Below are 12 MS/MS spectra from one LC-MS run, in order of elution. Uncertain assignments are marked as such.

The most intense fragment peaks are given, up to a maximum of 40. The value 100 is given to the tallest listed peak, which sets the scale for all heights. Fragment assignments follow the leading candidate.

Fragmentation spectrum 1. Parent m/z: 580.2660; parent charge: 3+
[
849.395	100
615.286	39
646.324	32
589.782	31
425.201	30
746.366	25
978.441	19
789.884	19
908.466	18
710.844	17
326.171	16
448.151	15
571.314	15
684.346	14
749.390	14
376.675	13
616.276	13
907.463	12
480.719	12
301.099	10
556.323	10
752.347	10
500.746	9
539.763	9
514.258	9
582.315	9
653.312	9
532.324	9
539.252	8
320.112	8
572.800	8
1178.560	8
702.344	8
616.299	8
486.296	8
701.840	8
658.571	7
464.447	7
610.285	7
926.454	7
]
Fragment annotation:
m/z 615.286: y5
m/z 752.347: y6
m/z 376.675: y6++
m/z 849.395: y7
m/z 425.201: y7++
m/z 978.441: y8
m/z 539.252: y9++
m/z 1178.560: y10
m/z 589.782: y10++
m/z 646.324: y11++
m/z 710.844: y12++
m/z 746.366: y13++
m/z 789.884: y14++
m/z 448.151: b4
m/z 480.719: y8-H2O++
m/z 701.840: y12-H2O++
m/z 301.099: b3-H2O
m/z 326.171: internal VEP
m/z 702.344: y12-H2O++ isotope
Proposed sequence: C[Carbamidomethyl]SAELTVEPHHESSR
Confidence in the match: 99%
Lower-ranked matches: nothing close
Monoisotopic mass: 1737.7740 Da
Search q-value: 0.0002

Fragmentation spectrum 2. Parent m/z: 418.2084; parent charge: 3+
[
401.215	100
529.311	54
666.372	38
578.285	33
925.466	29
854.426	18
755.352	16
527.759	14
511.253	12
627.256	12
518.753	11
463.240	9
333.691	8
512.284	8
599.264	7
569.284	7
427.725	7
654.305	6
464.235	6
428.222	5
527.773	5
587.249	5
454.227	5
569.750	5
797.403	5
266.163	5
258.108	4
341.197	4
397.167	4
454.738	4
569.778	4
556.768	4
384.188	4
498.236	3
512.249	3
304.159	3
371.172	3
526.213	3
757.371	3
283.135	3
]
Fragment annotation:
m/z 304.159: y2
m/z 401.215: y3
m/z 529.311: y4
m/z 666.372: y5
m/z 333.691: y5++
m/z 797.403: y6
m/z 854.426: y7
m/z 427.725: y7++
m/z 925.466: y8
m/z 463.240: y8++
m/z 527.759: y9++
m/z 578.285: y10++
m/z 587.249: b6
m/z 384.188: y3-NH3
m/z 512.284: y4-NH3
m/z 454.227: y8-H2O++
m/z 518.753: y9-H2O++
m/z 569.284: y10-H2O++
m/z 569.778: y10-NH3++
m/z 258.108: internal EAG
m/z 266.163: internal HK
m/z 397.167: internal AGMH
Proposed sequence: PTEAGMHKPER
Confidence in the match: 99%
Lower-ranked matches: nothing close
Monoisotopic mass: 1251.6030 Da
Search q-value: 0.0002

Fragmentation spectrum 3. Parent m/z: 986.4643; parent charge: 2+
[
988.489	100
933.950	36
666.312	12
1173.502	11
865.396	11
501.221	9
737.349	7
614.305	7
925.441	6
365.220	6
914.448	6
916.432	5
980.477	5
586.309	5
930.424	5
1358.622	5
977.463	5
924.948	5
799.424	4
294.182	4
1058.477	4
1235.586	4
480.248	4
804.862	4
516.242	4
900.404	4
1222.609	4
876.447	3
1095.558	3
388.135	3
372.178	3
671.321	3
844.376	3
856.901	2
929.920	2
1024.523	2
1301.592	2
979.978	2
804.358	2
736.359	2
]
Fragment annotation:
m/z 294.182: y2
m/z 365.220: y3
m/z 1301.592: y12
m/z 1358.622: y13
m/z 736.359: y14++
m/z 865.396: y16++
m/z 929.920: y17++
m/z 372.178: b3
m/z 501.221: b4
m/z 614.305: b5
m/z 671.321: b6
m/z 856.901: y16-NH3++
m/z 925.441: b9-H2O
m/z 586.309: a5
m/z 977.463: p-H2O++
m/z 388.135: internal EEE
m/z 930.424: y17++ isotope
Proposed sequence: IEEELGSNATYAGE[Methyl]D[Methyl]AFK
Confidence in the match: 30%
Lower-ranked matches: IEEELGNNATYAGEDAFK at M+1 (10%); something unlisted (60%)

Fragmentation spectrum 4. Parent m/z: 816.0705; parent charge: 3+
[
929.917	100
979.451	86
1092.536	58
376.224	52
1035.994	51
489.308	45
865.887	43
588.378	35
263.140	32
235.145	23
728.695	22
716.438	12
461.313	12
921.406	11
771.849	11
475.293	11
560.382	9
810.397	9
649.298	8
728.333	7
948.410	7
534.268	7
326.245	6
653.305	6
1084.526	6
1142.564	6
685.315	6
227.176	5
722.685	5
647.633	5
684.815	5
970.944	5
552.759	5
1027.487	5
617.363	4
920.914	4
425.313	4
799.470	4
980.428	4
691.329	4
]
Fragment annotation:
m/z 948.410: y8
m/z 684.815: y11++
m/z 728.333: y12++
m/z 771.849: y13++
m/z 865.887: y15++
m/z 929.917: y16++
m/z 979.451: y17++
m/z 1035.994: y18++
m/z 1092.536: y19++
m/z 728.695: y19+++
m/z 263.140: b2
m/z 376.224: b3
m/z 489.308: b4
m/z 588.378: b5
m/z 716.438: b6
m/z 920.914: y16-H2O++
m/z 921.406: y16-NH3++
m/z 970.944: y17-NH3++
m/z 1027.487: y18-NH3++
m/z 799.470: b7-H2O
m/z 235.145: a2
m/z 461.313: a4
m/z 560.382: a5
m/z 810.397: p-NH3+++
m/z 227.176: internal LL
m/z 326.245: internal VLL
m/z 425.313: internal VLLV
m/z 534.268: internal SYR[Methyl]P[Oxidation]
m/z 685.315: y11++ isotope
Proposed sequence: YVLLVQTSSSSYR[Methyl]P[Oxidation]GDDMELR
Confidence in the match: 25%
Lower-ranked matches: YVLLVQTSSSSYR[Methyl]PGDDM[Oxidation]ELR (10%); something unlisted (65%)

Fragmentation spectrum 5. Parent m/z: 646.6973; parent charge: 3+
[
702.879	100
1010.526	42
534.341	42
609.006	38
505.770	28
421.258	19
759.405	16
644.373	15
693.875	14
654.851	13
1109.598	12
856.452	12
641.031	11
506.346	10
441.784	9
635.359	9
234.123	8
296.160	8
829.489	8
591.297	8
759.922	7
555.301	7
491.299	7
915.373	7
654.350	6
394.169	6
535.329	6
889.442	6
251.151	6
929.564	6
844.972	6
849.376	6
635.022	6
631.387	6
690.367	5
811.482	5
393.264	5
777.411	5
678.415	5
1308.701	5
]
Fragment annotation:
m/z 644.373: y5
m/z 1010.526: y9
m/z 505.770: y9++
m/z 1109.598: y10
m/z 555.301: y10++
m/z 654.350: y12++
m/z 702.879: y13++
m/z 609.006: y17+++
m/z 251.151: b2
m/z 421.258: b4
m/z 534.341: b5
m/z 631.387: b6
m/z 829.489: b8
m/z 693.875: y13-H2O++
m/z 811.482: b8-H2O
m/z 491.299: b10-H2O++
m/z 759.922: b15-NH3++
m/z 393.264: a4
m/z 506.346: a5
m/z 641.031: p-NH3+++
m/z 296.160: internal PPT
Proposed sequence: IHGLLPPTVATPN[Ammonia-loss]LQVER
Confidence in the match: 35%
Lower-ranked matches: something unlisted (65%)

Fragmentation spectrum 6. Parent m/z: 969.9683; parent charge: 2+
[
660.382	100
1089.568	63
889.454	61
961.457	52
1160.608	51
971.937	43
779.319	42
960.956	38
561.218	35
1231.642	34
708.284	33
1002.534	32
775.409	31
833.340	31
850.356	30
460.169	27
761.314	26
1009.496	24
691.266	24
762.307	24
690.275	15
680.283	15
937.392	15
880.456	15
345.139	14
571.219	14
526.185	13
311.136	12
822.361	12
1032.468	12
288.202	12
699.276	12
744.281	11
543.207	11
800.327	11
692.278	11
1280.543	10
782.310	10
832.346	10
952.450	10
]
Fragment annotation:
m/z 288.202: y2
m/z 660.382: y5
m/z 775.409: y6
m/z 889.454: y7
m/z 1002.534: y8
m/z 1089.568: y9
m/z 1160.608: y10
m/z 1231.642: y11
m/z 345.139: b3
m/z 460.169: b4
m/z 561.218: b5
m/z 708.284: b6
m/z 779.319: b7
m/z 850.356: b8
m/z 937.392: b9
m/z 543.207: b5-H2O
m/z 690.275: b6-H2O
m/z 761.314: b7-H2O
m/z 832.346: b8-H2O
m/z 833.340: b8-NH3
m/z 1032.468: b10-H2O
m/z 680.283: a6
m/z 822.361: a8
m/z 960.956: p-H2O++
m/z 961.457: p-NH3++
Proposed sequence: [Formyl]-QSTDTFAASLNDPQFLR
Confidence in the match: 60%
Lower-ranked matches: QS[Formyl]TDTFAASLNDPQFLR (15%); QST[Formyl]DTFAASLNDPQFLR (10%); something unlisted (15%)

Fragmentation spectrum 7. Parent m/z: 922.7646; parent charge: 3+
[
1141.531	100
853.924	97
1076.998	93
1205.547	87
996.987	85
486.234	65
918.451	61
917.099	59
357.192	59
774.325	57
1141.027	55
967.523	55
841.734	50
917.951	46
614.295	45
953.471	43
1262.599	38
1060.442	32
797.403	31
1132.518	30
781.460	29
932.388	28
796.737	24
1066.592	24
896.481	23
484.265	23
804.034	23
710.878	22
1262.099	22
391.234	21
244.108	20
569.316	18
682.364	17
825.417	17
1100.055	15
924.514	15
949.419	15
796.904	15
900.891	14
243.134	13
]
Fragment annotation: no assignments
Proposed sequence: unidentified

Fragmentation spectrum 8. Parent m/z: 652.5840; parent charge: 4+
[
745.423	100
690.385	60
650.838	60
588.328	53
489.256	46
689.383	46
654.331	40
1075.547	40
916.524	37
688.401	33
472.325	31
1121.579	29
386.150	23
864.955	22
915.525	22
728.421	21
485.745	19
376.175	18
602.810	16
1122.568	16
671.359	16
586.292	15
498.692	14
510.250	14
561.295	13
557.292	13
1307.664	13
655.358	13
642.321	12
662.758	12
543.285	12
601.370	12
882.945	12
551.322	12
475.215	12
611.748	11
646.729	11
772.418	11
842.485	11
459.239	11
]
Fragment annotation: no assignments
Proposed sequence: none found

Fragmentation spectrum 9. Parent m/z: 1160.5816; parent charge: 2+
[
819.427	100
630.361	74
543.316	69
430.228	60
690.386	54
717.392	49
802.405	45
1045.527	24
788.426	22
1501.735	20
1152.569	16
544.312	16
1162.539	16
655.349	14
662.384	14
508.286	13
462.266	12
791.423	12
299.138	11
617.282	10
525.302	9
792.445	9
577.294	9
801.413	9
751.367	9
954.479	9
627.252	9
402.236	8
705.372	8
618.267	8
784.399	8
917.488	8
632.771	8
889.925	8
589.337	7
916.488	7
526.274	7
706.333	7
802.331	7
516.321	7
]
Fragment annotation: no assignments
Proposed sequence: no peptide assigned

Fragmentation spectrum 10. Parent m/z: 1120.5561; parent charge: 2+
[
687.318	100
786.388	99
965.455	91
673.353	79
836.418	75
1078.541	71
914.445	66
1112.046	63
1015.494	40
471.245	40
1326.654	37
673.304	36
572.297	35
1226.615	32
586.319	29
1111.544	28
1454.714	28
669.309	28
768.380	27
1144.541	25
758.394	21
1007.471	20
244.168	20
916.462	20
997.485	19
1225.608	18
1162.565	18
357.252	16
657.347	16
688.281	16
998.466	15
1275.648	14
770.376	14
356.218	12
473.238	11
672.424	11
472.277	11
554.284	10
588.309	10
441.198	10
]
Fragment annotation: no assignments
Proposed sequence: no reliable match

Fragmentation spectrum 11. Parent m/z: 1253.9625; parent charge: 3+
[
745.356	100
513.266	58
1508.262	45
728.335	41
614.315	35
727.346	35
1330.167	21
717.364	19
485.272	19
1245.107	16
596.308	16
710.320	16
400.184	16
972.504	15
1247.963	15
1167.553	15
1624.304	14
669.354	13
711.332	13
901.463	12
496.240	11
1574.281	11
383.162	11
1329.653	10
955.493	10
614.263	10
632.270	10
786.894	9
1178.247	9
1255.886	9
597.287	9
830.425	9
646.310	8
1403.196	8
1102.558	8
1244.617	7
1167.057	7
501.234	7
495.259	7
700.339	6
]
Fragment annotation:
m/z 646.310: y5
m/z 830.425: y7
m/z 901.463: y8
m/z 972.504: y9
m/z 1167.057: y20++
m/z 1245.107: y22++
m/z 1330.167: y24++
m/z 1574.281: y28++
m/z 400.184: b4
m/z 955.493: y9-NH3
m/z 383.162: b4-NH3
m/z 1247.963: p-NH3+++
m/z 1167.553: y20++ isotope
Proposed sequence: LNDGVIMPLFGLGVYEIENN[Deamidated]C[Carbamidomethyl]PQLVAAAINHGYR at M+1
Confidence in the match: 25%
Lower-ranked matches: LNDGVIMPLFGLGVYEIEN[Deamidated]NC[Carbamidomethyl]PQLVAAAINHGYR at M+1 (20%); LNDGVIMPLFGLGVYEIENNC[Carbamidomethyl]PQLVAAAINHGYR at M+2 (20%); LN[Deamidated]DGVIMPLFGLGVYEIENNC[Carbamidomethyl]PQLVAAAINHGYR at M+1 (10%); something unlisted (25%)

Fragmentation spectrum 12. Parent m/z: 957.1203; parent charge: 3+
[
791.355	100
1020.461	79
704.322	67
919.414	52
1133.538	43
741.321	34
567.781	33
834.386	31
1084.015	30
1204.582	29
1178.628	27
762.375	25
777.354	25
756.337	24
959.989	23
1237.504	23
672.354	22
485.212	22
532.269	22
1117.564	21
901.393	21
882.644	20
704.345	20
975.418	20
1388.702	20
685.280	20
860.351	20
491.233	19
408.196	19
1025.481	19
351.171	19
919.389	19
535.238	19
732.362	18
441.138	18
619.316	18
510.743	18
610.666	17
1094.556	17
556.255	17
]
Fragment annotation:
m/z 532.269: y4
m/z 704.322: y6
m/z 791.355: y7
m/z 919.414: y8
m/z 1020.461: y9
m/z 1133.538: y10
m/z 1204.582: y11
m/z 1388.702: y13
m/z 860.351: b8
m/z 1237.504: b11
Proposed sequence: DN[Ammonia-loss]NGTIDFTEFMLAIALTQSGDLDER
Confidence in the match: 20%
Lower-ranked matches: DNN[Ammonia-loss]GTIDFTEFMLAIALTQSGDLDER (20%); something unlisted (60%)

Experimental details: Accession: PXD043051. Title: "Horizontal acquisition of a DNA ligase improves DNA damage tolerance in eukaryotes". Species sampled: Adineta vaga. Sample details: material: whole animal soluble protein extract. Proteins were proteolysed with trypsin. MS used: timsTOF Pro.